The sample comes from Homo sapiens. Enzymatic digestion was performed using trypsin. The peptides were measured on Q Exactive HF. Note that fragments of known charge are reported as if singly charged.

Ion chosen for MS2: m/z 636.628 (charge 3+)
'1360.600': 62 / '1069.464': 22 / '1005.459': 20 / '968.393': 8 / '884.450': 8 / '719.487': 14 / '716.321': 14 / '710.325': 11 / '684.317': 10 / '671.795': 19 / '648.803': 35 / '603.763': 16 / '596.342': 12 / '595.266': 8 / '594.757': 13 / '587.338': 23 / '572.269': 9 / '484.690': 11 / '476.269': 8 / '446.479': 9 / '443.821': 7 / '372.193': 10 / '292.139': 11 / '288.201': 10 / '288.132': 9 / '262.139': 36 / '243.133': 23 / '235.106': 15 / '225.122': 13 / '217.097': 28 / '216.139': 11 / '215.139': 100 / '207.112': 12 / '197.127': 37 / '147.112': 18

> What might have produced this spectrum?
ELFSAPGHTEESM[Oxidation]TIDK
Conf.: 0.99

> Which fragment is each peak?
147.112 -> y1 | 262.139 -> y2 | 476.269 -> y4 | 1069.464 -> y9 | 603.763 -> y10 2+ | 1360.600 -> y12 | 716.321 -> y13 2+ | 243.133 -> b2 | 594.757 -> y10-H2O 2+ | 671.795 -> y12-H2O 2+ | 684.317 -> y13-CH4SO 2+ | 225.122 -> b2-H2O | 372.193 -> b3-H2O | 215.139 -> a2 | 207.112 -> int(FS-CO) | 217.097 -> int(FS-H2O) | 235.106 -> int(FS) | 292.139 -> int(PGH)

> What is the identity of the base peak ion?
At m/z 215.139: a2, corresponding to the first 2 residues (EL), charge 1+, minus CO.

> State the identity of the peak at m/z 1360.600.
That peak, m/z 1360.600, is y12: the last 12 residues (PGHTEESMTIDK), charge 1+.

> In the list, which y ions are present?
y1, y2, y4, y9, y10, y12 and y13.